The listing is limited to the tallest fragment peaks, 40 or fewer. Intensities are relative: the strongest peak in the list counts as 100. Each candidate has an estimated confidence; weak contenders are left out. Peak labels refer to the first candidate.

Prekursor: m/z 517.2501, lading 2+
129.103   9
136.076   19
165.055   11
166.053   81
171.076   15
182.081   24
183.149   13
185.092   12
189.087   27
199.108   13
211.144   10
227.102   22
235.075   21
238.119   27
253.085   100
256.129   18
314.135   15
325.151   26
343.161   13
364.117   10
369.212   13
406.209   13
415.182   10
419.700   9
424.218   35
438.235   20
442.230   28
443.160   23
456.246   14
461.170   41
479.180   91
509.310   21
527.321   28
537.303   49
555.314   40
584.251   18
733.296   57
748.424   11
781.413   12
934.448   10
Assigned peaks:
166.053 y1
253.085 y2
479.180 y4
211.144 b2
369.212 b4
456.246 b5
555.314 b6
781.413 b8
189.087 y2-CH4SO
235.075 y2-H2O
364.117 y3-H2O
415.182 y4-CH4SO
461.170 y4-H2O
438.235 b5-H2O
537.303 b6-H2O
183.149 a2
527.321 a6
185.092 int. PS
199.108 int. PE-CO
227.102 int. PE
238.119 int. PSA-H2O
256.129 int. PSA
314.135 int. PES
343.161 int. PSAS
442.230 int. PSASV
Candidate peptides:
  LPSASVPESM(+15.99): firm
Formula: C43H72N10O17S | Theoretical neutral mass: 1032.4798 Da | Share of listed intensity explained: 71% | Cleavages seen: 6 of 9 | Protein match: Sorting nexin-29 (SNX29, Q8TEQ0) | Species: Homo sapiens | Neutral mass: 1032.486 Da | Stretches of unproven order: L1-P2, S3-A4, P7-E8

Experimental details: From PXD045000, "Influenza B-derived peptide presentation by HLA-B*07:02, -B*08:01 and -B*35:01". The sample was sourced from Homo sapiens. Digestion protocol: none (no protease). Instrument of acquisition: Q Exactive.